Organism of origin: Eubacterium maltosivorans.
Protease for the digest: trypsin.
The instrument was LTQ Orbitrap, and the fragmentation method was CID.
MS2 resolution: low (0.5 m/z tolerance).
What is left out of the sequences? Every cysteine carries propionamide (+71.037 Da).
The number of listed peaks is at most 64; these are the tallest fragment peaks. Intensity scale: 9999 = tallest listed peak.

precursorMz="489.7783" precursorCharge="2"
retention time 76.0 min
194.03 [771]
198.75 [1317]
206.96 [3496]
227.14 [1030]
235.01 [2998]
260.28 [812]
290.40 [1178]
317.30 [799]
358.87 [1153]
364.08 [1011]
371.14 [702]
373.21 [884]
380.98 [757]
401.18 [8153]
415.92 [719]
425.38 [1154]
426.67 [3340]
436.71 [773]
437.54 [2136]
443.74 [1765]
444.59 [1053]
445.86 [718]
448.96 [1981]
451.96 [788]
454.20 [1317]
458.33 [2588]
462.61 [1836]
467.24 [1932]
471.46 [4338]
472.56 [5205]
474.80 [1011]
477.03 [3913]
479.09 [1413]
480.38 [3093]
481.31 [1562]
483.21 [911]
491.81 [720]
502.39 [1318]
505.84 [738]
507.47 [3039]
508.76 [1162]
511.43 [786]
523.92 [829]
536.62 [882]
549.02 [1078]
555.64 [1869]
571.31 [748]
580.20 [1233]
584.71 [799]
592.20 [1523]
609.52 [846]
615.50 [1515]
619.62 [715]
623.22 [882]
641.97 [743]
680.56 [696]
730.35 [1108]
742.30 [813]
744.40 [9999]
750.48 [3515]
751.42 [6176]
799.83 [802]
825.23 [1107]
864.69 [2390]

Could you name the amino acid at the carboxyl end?
Lysine [K].

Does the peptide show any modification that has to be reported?
Negative.

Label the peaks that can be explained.
260.28 = y2, 502.39 = y4, 615.50 = y5, 744.40 = y6, 454.20 = y7^2+, 235.01 = b2, 364.08 = b3, 477.03 = b4, 371.14 = y3-H2O, 206.96 = a2, 480.38 = prec-H2O^2+

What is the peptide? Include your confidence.
* AYELIEIK - probable

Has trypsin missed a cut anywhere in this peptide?
None were missed.

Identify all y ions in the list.
y2, y4, y5, y6 and y7.

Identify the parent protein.
DUF362 domain-containing protein (CPZ25_005940, A0A2A5T8E3), residues 368 to 375.